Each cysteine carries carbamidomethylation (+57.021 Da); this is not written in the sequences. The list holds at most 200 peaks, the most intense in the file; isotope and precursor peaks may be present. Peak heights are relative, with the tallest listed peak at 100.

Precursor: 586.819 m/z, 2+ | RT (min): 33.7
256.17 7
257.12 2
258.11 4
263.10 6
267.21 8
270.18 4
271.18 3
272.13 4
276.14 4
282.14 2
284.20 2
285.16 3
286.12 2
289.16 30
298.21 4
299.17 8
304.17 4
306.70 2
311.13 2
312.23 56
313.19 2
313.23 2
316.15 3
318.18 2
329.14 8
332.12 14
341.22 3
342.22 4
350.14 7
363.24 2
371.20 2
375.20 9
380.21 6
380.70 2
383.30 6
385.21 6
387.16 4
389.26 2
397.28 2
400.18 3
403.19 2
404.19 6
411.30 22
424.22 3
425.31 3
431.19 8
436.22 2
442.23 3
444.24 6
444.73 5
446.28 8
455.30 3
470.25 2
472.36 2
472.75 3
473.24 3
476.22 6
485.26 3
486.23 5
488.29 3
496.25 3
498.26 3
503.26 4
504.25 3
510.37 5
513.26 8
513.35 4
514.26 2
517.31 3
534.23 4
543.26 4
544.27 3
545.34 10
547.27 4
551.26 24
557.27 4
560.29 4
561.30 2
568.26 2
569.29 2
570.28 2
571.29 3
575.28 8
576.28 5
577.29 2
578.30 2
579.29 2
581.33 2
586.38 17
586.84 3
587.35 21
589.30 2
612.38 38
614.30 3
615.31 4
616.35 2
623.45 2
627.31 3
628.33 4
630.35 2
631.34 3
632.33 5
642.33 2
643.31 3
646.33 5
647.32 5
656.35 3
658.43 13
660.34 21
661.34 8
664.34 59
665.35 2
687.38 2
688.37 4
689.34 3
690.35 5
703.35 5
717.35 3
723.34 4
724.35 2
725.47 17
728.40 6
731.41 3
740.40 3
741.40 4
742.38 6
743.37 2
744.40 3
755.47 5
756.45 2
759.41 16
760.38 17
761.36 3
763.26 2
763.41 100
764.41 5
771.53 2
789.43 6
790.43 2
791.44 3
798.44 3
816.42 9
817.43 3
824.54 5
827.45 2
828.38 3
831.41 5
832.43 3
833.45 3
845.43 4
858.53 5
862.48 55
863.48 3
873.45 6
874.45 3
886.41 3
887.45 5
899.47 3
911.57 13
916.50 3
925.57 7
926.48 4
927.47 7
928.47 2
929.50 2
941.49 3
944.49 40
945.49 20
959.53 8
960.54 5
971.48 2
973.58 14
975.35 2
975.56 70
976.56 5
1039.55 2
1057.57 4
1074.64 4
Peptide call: ALAEQFVQGLP
Reliability: 90%
Chemical formula: C54H85N13O16; Monoisotopic mass: 1171.6237 Da; Cleavages seen: 7 of 10; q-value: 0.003; From protein: ATP synthase subunit b (atpF, Q1DF98); Cleavage: one end was not made by the enzyme; Order taken from the database: A1-A3, Q5-F6
Fragment assignments:
mz,ion
256.17,b3
385.21,b4
642.33,b6-H2O
643.31,b6-NH3
660.34,b6
661.34,b6 M+1
731.41,a7
741.40,b7-H2O
742.38,b7-NH3
759.41,b7
887.45,b8
899.47,y8-H2O
926.48,b9-H2O
927.47,b9-NH3
928.47,b9-NH3 M+1
944.49,b9
945.49,b9 M+1
971.48,y9-NH3
1039.55,b10-H2O
1057.57,b10

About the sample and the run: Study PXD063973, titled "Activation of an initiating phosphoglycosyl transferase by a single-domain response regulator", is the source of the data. Sample: Myxococcus xanthus DK 1622. Sample details: strain: DK1622 background; material: cells. The protease here was trypsin. Instrument and fragmentation method: Orbitrap Exploris 480, HCD.